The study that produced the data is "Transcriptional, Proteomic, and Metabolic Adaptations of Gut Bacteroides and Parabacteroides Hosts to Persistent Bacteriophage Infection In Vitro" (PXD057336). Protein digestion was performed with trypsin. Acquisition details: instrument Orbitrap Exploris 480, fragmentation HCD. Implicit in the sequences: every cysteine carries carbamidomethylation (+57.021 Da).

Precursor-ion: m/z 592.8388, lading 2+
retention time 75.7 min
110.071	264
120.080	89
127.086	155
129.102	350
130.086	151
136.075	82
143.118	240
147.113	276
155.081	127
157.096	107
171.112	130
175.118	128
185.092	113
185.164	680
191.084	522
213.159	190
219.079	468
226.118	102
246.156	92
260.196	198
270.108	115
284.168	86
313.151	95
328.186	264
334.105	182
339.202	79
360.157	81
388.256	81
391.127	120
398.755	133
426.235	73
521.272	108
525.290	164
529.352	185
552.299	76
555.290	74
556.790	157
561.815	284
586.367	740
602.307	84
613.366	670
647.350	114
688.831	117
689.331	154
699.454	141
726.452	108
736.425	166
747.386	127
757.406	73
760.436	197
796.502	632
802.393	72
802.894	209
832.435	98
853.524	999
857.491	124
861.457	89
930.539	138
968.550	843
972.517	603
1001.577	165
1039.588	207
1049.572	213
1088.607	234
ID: VIDMLPQLQK, probability 0.98
PTMs: none
Elemental formula: C53H93N13O15S
Monoisotopic mass: 1183.6635 Da
Precursor error: -0.4 ppm
Cleavages seen: 6 of 9
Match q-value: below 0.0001
Observed mass: 1183.663 Da
Residues the ladder does not order: V1-I2, P6-Q7, L8-Q9
Assigned peaks:
110.071	264 "none"
120.080	89 "none"
127.086	155 "none"
129.102	350 "y1-H2O"
130.086	151 "y1-NH3"
136.075	82 "none"
143.118	240 "none"
147.113	276 "y1"
155.081	127 "none"
157.096	107 "none"
171.112	130 "none"
175.118	128 "none"
185.092	113 "none"
185.164	680 "a2"
191.084	522 "none"
213.159	190 "b2"
219.079	468 "none"
226.118	102 "none"
246.156	92 "none"
260.196	198 "none"
270.108	115 "none"
284.168	86 "none"
313.151	95 "none"
328.186	264 "b3"
334.105	182 "none"
339.202	79 "int LPQ"
360.157	81 "int IDM"
388.256	81 "y3"
391.127	120 "none"
398.755	133 "none"
426.235	73 "none"
521.272	108 "none"
525.290	164 "none"
529.352	185 "none"
552.299	76 "none"
555.290	74 "none"
556.790	157 "none"
561.815	284 "none"
586.367	740 "none"
602.307	84 "none"
613.366	670 "y5"
647.350	114 "none"
688.831	117 "none"
689.331	154 "none"
699.454	141 "none"
726.452	108 "y6"
736.425	166 "none"
747.386	127 "none"
757.406	73 "none"
760.436	197 "none"
796.502	632 "none"
802.393	72 "none"
802.894	209 "none"
832.435	98 "none"
853.524	999 "none"
857.491	124 "y7"
861.457	89 "none"
930.539	138 "none"
968.550	843 "none"
972.517	603 "y8"
1001.577	165 "none"
1039.588	207 "none"
1049.572	213 "none"
1088.607	234 "none"
Further peaks fit a co-eluting peptide: M[+15.9949]ADGPLGGLLAR (2+), giving 175.118 -> y1 | 219.079 -> b2 | 246.156 -> y2 | 334.105 -> b3 | 391.127 -> b4 | 586.367 -> y6 | 699.454 -> y7 | 796.502 -> y8 | 853.524 -> y9 | 968.550 -> y10 | 1039.588 -> y11